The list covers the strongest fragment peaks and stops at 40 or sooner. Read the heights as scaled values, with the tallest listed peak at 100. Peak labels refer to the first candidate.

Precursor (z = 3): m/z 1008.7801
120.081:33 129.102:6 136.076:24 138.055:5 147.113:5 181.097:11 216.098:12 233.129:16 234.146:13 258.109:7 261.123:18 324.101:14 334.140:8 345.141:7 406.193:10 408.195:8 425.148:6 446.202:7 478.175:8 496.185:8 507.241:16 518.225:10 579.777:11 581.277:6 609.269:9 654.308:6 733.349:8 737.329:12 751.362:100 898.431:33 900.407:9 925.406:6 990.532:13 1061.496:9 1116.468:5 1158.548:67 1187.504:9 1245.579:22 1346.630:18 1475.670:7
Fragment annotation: y1 at 147.113; y2 at 234.146; y4 at 406.193; y5 at 507.241; y6 at 654.308; y7 at 751.362; y8 at 898.431; y9 at 1061.496; y10 at 1158.548; y10++ at 579.777; y11 at 1245.579; y12 at 1346.630; y13 at 1475.670; b2 at 324.101; b3 at 425.148; b4 at 496.185; b5 at 609.269; b6 at 737.329; b9 at 1116.468; b10 at 1187.504; y1-H2O at 129.102; y7-H2O at 733.349; b4-H2O at 478.175; a5 at 581.277; SQ internal at 216.098; PY-CO internal at 233.129; QE internal at 258.109; PY internal at 261.123; DAF internal at 334.140; SQE internal at 345.141; PYF internal at 408.195; PFTGD internal at 518.225; F immonium at 120.081; Y immonium at 136.076
Candidate: YC(cam)TALQYTDAFSQETSPYFPFTGDSK, 0.99
Chemical formula: C137H190N30O46S; Calculated mass: 3023.3171 Da; Precursor mass error: +0.4 ppm; Matched intensity: 92%

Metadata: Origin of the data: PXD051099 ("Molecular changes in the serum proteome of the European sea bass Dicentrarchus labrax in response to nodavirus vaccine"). The material is from Dicentrarchus labrax. Sample details: material: blood serum. Digestion was done with trypsin. The measurements were made on Orbitrap Exploris 480.